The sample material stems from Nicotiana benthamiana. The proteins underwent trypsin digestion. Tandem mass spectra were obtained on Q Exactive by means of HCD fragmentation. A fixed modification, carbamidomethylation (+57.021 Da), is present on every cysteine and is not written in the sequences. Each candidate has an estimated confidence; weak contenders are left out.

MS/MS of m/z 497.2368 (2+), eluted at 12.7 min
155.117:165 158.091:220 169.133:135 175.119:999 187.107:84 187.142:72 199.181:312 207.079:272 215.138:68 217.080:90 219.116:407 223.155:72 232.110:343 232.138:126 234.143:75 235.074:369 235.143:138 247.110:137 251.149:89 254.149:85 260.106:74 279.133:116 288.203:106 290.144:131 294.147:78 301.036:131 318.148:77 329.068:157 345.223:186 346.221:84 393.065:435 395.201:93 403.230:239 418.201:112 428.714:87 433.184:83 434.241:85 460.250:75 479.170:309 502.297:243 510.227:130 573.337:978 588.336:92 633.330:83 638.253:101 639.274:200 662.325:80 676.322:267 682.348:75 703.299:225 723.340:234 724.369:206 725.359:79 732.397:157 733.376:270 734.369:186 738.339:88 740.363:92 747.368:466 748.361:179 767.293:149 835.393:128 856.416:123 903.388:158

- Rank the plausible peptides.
  M[+15.9949]VASEDIGR
How sure: confident

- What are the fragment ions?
    158.091 y1-NH3
  175.119 y1
  219.116 a2
  232.138 y2
  247.110 b2
  254.149 b3-CH4SO
  318.148 b3
  345.223 y3
  460.250 y4
  676.322 y6
  747.368 y7